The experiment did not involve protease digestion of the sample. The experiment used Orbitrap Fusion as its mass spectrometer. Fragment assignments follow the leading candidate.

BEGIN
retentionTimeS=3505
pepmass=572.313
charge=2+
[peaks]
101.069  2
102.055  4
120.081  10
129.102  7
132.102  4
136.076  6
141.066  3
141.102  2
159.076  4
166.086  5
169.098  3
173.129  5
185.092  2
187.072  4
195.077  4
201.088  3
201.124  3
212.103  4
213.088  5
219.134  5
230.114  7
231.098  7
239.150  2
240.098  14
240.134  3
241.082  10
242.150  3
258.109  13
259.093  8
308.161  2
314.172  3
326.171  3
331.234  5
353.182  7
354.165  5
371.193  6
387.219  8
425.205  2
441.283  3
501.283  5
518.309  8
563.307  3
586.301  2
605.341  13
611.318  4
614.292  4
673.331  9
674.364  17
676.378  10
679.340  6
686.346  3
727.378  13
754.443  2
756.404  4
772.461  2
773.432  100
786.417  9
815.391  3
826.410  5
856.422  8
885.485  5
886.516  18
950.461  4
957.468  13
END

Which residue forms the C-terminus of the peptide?
Valine, written V.

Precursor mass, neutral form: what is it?
1142.611 Da. Working: subtract the proton mass 1.00728 from the m/z, then multiply by 2.

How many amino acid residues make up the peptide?
Peptide length = 10 residues.

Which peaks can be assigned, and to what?
y4+ at 518.309; y5+ +S at 605.341; y6+ +A at 676.378; y7+ +P at 773.432; y7++ at 387.219; y8+ +I at 886.516; b2+ +QE at 258.109; b3+ +I at 371.193; y4-NH3+ at 501.283; y7-NH3+ at 756.404; b2-H2O+ at 240.098; b2-NH3+ at 241.082; b3-H2O+ at 353.182; b3-NH3+ at 354.165; a1+ at 101.069; a2+ at 230.114; precursor-H2O++ at 563.307; AS-H2O internal at 141.066; PA-CO internal at 141.102; AS internal at 159.076; PA internal at 169.098; SP internal at 185.092; imm(E) at 102.055; imm(F) at 120.081

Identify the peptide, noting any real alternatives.
QEIPASPFRV - high
Looks chimeric with: GETELREYF (2+), giving y1+ at 166.086; b2+ at 187.072; y4+ at 614.292; b6+ at 686.346; y5+ at 727.378; b7+ at 815.391; y6+ at 856.422; y7+ at 957.468